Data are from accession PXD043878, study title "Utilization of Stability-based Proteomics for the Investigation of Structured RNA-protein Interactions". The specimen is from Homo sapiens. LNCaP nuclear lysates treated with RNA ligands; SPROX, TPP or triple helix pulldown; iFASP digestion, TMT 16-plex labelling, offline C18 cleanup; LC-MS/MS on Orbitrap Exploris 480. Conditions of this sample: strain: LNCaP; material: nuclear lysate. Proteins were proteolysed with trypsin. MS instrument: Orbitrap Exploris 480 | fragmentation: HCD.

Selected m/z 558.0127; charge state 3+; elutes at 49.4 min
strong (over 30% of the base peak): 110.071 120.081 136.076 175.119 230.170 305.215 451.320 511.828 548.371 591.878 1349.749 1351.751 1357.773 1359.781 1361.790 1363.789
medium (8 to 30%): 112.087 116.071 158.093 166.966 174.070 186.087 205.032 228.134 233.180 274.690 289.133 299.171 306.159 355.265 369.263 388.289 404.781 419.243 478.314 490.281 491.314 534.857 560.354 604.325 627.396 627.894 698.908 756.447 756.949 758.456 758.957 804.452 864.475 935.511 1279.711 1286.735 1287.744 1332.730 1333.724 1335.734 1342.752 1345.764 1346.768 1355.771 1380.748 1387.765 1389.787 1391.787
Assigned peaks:
m/z 175.119: y1
m/z 306.159: y2
m/z 419.243: y3
m/z 490.281: y4
m/z 604.325: y5
m/z 864.475: y7
m/z 935.511: y8
m/z 369.263: b1++
m/z 404.781: b2++
m/z 478.314: b3++
m/z 534.857: b4++
m/z 591.878: b5++
m/z 627.396: b6++
m/z 158.093: y1-NH3
m/z 289.133: y2-NH3
m/z 299.171: LNA internal
m/z 112.087: imm. R-NH3
m/z 120.081: imm. F
m/z 305.215: whole tag
m/z 627.894: b6++ isotope
Peptide matches:
  (+304.21)-K(+304.21)AFLNAIMR (99%)
Modified residues: a TMTpro tag on the N-terminus and a TMTpro tag on K1; Elemental formula: C64[13C]14H132N16[15N]4O17S; Theoretical neutral mass: 1671.0151 Da; Matched intensity: 32%; Bonds covered: 8 of 8; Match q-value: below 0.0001; Observed mass: 1671.016 Da